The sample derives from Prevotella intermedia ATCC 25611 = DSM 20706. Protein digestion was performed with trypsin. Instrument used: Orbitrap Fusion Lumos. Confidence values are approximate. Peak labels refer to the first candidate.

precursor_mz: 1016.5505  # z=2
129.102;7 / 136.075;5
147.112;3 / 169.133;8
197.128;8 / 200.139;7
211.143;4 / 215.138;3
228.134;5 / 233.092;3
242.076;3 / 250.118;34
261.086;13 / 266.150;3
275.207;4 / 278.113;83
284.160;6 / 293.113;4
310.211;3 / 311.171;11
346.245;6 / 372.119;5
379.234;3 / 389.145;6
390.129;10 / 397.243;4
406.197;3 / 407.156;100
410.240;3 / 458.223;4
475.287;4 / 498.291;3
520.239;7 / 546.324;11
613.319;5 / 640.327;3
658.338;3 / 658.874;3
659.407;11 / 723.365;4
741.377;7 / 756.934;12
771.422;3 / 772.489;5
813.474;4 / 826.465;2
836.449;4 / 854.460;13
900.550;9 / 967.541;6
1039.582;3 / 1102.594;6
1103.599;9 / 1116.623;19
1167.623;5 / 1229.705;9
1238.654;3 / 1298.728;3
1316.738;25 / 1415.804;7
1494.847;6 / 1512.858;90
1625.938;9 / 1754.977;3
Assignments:
147.112 y1
275.207 y2
346.245 y3
475.287 y4
546.324 y5
659.407 y6
772.489 y7
900.550 y8
1116.623 y10
1229.705 y11
1316.738 y12
658.874 y12^2
1415.804 y13
1512.858 y14
756.934 y14^2
1625.938 y15
813.474 y15^2
1754.977 y16
278.113 b2
407.156 b3
520.239 b4
129.102 y1-H2O
1298.728 y12-H2O
1494.847 y14-H2O
261.086 b2-NH3
389.145 b3-H2O
390.129 b3-NH3
250.118 a2
169.133 PV-CO internal
197.128 PV internal
200.139 AK internal
211.143 LP internal
215.138 LT internal
266.150 PVS-H2O internal
284.160 PVS internal
293.113 YE internal
310.211 LPV internal
397.243 LPVS internal
406.197 YEL internal
458.223 LTDQ internal
498.291 PVSLT internal
613.319 PVSLTD internal
136.075 immonium Y
Proposed peptide: NYELPVSLTDQIIAEAKK (almost certain)
PTMs: none
Theoretical neutral mass: 2031.0888 Da
Precursor mass error: -1.2 ppm
Intensity explained: 85%
Bonds covered: 15 of 17
Measured neutral mass: 2031.086 Da
Order not shown by the fragments: N1-Y2, T9-D10